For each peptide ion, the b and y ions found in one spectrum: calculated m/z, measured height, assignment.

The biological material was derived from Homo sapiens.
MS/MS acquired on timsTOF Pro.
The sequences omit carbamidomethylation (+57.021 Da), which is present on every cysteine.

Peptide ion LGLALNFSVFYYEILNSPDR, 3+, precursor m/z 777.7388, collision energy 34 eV
290.146 | 69.9 (y2)
387.199 | 39.7 (y3)
468.318 | 50.7 (b5)
474.231 | 64.4 (y4)
588.274 | 86.3 (y5)
701.358 | 65.8 (y6)
729.429 | 12.3 (b7)
814.442 | 12.3 (y7)
816.461 | 52.1 (b8)
943.484 | 30.1 (y8)
1062.598 | 75.3 (b10)
1106.548 | 100.0 (y9)
1109.563 | 13.7 (y19²⁺)
1225.662 | 35.6 (b11)

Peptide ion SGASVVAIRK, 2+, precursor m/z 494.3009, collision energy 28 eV
303.130 | 37.4 (b4)
303.214 | 19.0 (y2)
402.198 | 24.0 (b5)
416.298 | 39.9 (y3)
487.335 | 69.6 (y4)
501.267 | 28.5 (b6)
586.404 | 100.0 (y5)
685.472 | 34.2 (y6)
772.504 | 36.7 (y7)
843.541 | 16.5 (y8)
900.562 | 19.6 (y9)

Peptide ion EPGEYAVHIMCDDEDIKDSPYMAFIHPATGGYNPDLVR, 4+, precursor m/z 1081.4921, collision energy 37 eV
274.187 | 41.3 (y2)
576.230 | 13.3 (b5)
698.852 | 28.0 (y13²⁺)
883.394 | 14.7 (b8)
1060.025 | 100.0 (y19²⁺)
1091.548 | 42.7 (y10)
1161.055 | 92.0 (y21²⁺)
1517.604 | 33.3 (b13)

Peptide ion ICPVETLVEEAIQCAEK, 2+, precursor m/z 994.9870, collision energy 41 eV
274.122 | 70.7 (b2)
276.155 | 56.9 (y2)
347.193 | 53.2 (y3)
371.175 | 51.4 (b3)
470.243 | 55.0 (b4)
507.223 | 100.0 (y4)
599.286 | 74.3 (b5)
635.282 | 60.5 (y5)
700.333 | 59.6 (b6)
748.366 | 8.3 (y6)
813.417 | 90.8 (b7)
819.403 | 50.4 (y7)
912.486 | 61.5 (b8)
948.445 | 60.5 (y8)
1041.529 | 31.2 (b9)
1077.488 | 51.4 (y9)
1170.571 | 30.3 (b10)
1176.557 | 76.1 (y10)
1241.608 | 54.2 (b11)
1289.641 | 38.5 (y11)
1354.692 | 8.3 (b12)
1390.688 | 47.7 (y12)
1482.751 | 41.3 (b13)
1519.731 | 26.6 (y13)
1618.799 | 9.2 (y14)

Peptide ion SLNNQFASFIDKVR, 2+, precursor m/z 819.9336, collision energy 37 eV
201.123 | 87.9 (b2)
274.187 | 75.9 (y2)
315.166 | 67.5 (b3)
402.282 | 96.4 (y3)
429.209 | 65.0 (b4)
517.309 | 10.8 (y4)
557.268 | 41.0 (b5)
630.393 | 21.7 (y5)
704.336 | 39.8 (b6)
775.373 | 51.8 (b7)
777.462 | 44.6 (y6)
862.405 | 10.8 (b8)
864.494 | 69.9 (y7)
935.531 | 100.0 (y8)
1009.474 | 51.8 (b9)
1082.599 | 86.8 (y9)
1210.658 | 72.3 (y10)
1237.585 | 28.9 (b11)
1324.701 | 10.8 (y11)
1438.744 | 24.1 (y12)
1464.748 | 10.8 (b13)

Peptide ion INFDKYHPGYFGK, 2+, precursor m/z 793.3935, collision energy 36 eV
351.203 | 65.1 (y3)
490.230 | 65.1 (b4)
571.287 | 100.0 (y5)
668.340 | 30.3 (y6)
805.399 | 15.1 (y7)
918.447 | 50.0 (b7)
1015.500 | 27.3 (b8)
1211.584 | 31.8 (y10)
1382.653 | 37.9 (b11)
1472.696 | 15.1 (y12)

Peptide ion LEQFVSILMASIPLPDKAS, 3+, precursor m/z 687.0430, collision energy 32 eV
243.134 | 3.3 (b2)
305.182 | 31.8 (y3)
364.203 | 11.4 (y7²⁺)
371.193 | 38.1 (b3)
420.209 | 11.4 (y4)
517.262 | 100.0 (y5)
518.261 | 10.4 (b4)
617.329 | 24.7 (b5)
621.842 | 6.0 (y12²⁺)
630.346 | 21.1 (y6)
704.361 | 23.7 (b6)
727.398 | 85.6 (y7)
771.434 | 8.0 (y15²⁺)
817.445 | 27.8 (b7)
840.483 | 23.7 (y8)
927.515 | 23.1 (y9)
930.529 | 33.1 (b8)
977.540 | 3.3 (b18²⁺)
998.552 | 25.4 (y10)
1061.570 | 14.7 (b9)
1129.592 | 20.4 (y11)
1132.607 | 3.0 (b10)
1242.676 | 13.0 (y12)

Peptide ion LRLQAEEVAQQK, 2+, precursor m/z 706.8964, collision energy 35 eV
403.230 | 9.8 (y3)
474.267 | 22.3 (y4)
511.335 | 100.0 (b4)
573.336 | 17.9 (y5)
702.378 | 75.9 (y6)
711.415 | 58.9 (b6)
831.421 | 8.0 (y7)
840.457 | 38.4 (b7)
902.458 | 11.6 (y8)
939.526 | 26.8 (b8)
1010.563 | 22.3 (b9)
1138.621 | 41.1 (b10)
1266.680 | 28.6 (b11)

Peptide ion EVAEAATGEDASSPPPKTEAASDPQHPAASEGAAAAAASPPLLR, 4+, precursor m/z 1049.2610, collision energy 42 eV
429.198 | 46.3 (b4)
448.272 | 100.0 (y9²⁺)
500.235 | 23.1 (b5)
571.272 | 81.5 (b6)
595.393 | 18.5 (y5)
672.320 | 49.1 (b7)
682.425 | 52.8 (y6)
753.462 | 38.9 (y7)
824.499 | 56.5 (y8)
879.468 | 36.1 (y19²⁺)
895.536 | 22.2 (y9)
992.024 | 20.4 (y21²⁺)
1044.448 | 9.3 (b11)
1048.985 | 55.6 (b22²⁺)
1131.480 | 35.2 (b12)
1515.184 | 45.4 (b31²⁺)

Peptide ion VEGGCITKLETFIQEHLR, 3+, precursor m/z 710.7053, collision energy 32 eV
229.118 | 84.4 (b2)
398.227 | 100.0 (y6²⁺)
425.262 | 24.4 (y3)
471.761 | 22.2 (y7²⁺)
503.192 | 63.3 (b5)
554.305 | 62.2 (y4)
586.807 | 27.8 (y9²⁺)
594.800 | 25.6 (b11²⁺)
616.276 | 21.1 (b6)
643.349 | 44.4 (y10²⁺)
668.334 | 34.4 (b12²⁺)
682.363 | 38.9 (y5)
717.324 | 48.9 (b7)
795.447 | 56.7 (y6)
814.462 | 12.2 (y13²⁺)
894.477 | 78.9 (y14²⁺)
922.988 | 30.0 (y15²⁺)
942.516 | 26.7 (y7)
951.499 | 47.8 (y16²⁺)
958.503 | 27.8 (b9)
978.498 | 44.4 (b17²⁺)
1016.020 | 47.8 (y17²⁺)
1043.563 | 33.3 (y8)
1087.545 | 12.2 (b10)
1172.606 | 51.1 (y9)
1285.690 | 20.0 (y10)
1413.785 | 35.5 (y11)

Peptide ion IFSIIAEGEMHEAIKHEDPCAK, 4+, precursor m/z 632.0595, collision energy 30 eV
348.192 | 23.3 (b3)
378.181 | 31.0 (y3)
428.685 | 100.0 (y7²⁺)
475.233 | 27.1 (y4)
590.260 | 7.0 (y5)
719.303 | 26.4 (y6)
783.364 | 18.6 (y13²⁺)
856.362 | 21.7 (y7)
876.396 | 41.9 (y15²⁺)
940.917 | 55.0 (y16²⁺)
976.435 | 34.1 (y17²⁺)
984.457 | 52.0 (y8)
1032.978 | 44.2 (y18²⁺)
1168.578 | 14.0 (y10)

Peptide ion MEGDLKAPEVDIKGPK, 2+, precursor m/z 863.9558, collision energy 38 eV
301.187 | 46.7 (y3)
433.139 | 89.4 (b4)
542.366 | 33.3 (y5)
546.223 | 28.0 (b5)
674.318 | 57.3 (b6)
745.355 | 100.0 (b7)
982.557 | 64.0 (y9)
1053.594 | 89.4 (y10)
1294.773 | 25.3 (y12)

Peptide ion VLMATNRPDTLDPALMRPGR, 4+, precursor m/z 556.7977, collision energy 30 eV
329.193 | 29.0 (y3)
449.258 | 100.0 (y8²⁺)
485.294 | 24.2 (y4)
563.313 | 17.9 (y10²⁺)
613.837 | 24.2 (y11²⁺)
616.335 | 17.9 (y5)
671.351 | 30.0 (y12²⁺)
786.429 | 22.7 (b7)
800.456 | 21.3 (y7)
940.992 | 9.7 (y17²⁺)